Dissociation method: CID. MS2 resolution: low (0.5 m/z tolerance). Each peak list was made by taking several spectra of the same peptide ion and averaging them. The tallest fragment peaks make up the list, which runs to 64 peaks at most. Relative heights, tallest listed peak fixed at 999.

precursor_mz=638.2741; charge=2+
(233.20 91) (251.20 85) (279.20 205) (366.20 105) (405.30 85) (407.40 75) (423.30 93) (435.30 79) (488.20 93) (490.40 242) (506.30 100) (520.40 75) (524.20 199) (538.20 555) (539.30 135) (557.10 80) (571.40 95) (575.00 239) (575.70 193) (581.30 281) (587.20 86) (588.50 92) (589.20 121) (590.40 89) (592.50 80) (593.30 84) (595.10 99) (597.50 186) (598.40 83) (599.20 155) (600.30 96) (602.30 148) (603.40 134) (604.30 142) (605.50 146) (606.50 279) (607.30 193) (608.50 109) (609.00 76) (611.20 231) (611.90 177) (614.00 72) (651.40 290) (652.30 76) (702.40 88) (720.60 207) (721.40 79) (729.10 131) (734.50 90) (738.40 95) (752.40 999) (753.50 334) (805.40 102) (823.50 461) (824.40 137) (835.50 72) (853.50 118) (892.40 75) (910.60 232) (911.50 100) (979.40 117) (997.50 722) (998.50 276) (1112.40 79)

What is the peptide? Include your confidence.
YDSSATLDEM(+15.99)K
Probability: 99%

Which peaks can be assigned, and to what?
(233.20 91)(n/a) (251.20 85)(a2) (279.20 205)(b2) (366.20 105)(b3) (405.30 85)(n/a) (407.40 75)(n/a) (423.30 93)(y3) (435.30 79)(b4-H2O) (488.20 93)(n/a) (490.40 242)(n/a) (506.30 100)(b5-H2O) (520.40 75)(y4-H2O) (524.20 199)(b5) (538.20 555)(y4) (539.30 135)(y4 M+1) (557.10 80)(y10++) (571.40 95)(n/a) (575.00 239)(n/a) (575.70 193)(n/a) (581.30 281)(n/a) (587.20 86)(n/a) (588.50 92)(n/a) (589.20 121)(n/a) (590.40 89)(n/a) (592.50 80)(n/a) (593.30 84)(n/a) (595.10 99)(n/a) (597.50 186)(n/a) (598.40 83)(n/a) (599.20 155)(n/a) (600.30 96)(n/a) (602.30 148)(n/a) (603.40 134)(n/a) (604.30 142)(n/a) (605.50 146)(n/a) (606.50 279)(n/a) (607.30 193)(n/a) (608.50 109)(n/a) (609.00 76)(n/a) (611.20 231)(n/a) (611.90 177)(n/a) (614.00 72)(n/a) (651.40 290)(y5) (652.30 76)(y5 M+1) (702.40 88)(n/a) (720.60 207)(n/a) (721.40 79)(n/a) (729.10 131)(n/a) (734.50 90)(n/a) (738.40 95)(b7) (752.40 999)(y6) (753.50 334)(y6 M+1) (805.40 102)(y7-H2O) (823.50 461)(y7) (824.40 137)(y7 M+1) (835.50 72)(b8-H2O) (853.50 118)(b8) (892.40 75)(y8-H2O) (910.60 232)(y8) (911.50 100)(y8 M+1) (979.40 117)(n/a) (997.50 722)(y9) (998.50 276)(y9 M+1) (1112.40 79)(n/a)

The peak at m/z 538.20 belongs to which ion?
The ion y4 accounts for m/z 538.20: the last 4 residues (DEMK), charge 1+.

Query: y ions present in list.
y3, y4, y5, y6, y7, y8, y9 and y10.

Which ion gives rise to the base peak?
The signal at m/z 752.40 is annotated y6: the last 6 residues (TLDEMK), charge 1+.

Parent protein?
Vitamin B12 transporter BtuB (btuB, P06129), residues 304 to 314.